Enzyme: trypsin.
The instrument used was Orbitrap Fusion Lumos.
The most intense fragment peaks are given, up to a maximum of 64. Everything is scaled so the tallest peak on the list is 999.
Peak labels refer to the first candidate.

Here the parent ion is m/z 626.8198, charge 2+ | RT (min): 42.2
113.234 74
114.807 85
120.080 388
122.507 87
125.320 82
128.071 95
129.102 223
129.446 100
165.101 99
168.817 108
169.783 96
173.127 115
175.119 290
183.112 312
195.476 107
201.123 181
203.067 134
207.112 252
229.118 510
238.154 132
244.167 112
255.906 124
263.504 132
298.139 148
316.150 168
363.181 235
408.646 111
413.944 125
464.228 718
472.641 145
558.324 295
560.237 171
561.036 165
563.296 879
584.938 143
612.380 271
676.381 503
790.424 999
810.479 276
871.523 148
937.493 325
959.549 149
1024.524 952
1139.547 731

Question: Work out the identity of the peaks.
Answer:
  790.424 y7
  1024.524 y9
  563.296 y5
  1139.547 y10
  464.228 y4
  229.118 b2
  676.381 y6
  120.080 imm F
  937.493 y8
  175.119 y1
  363.181 y3
  201.123 a2
  560.237 b5-NH3
  316.150 b3
  298.139 b3-H2O
  203.067 internal N(deam)S

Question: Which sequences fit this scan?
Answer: {"IN(deam)SFNLVTGMR": "99%"}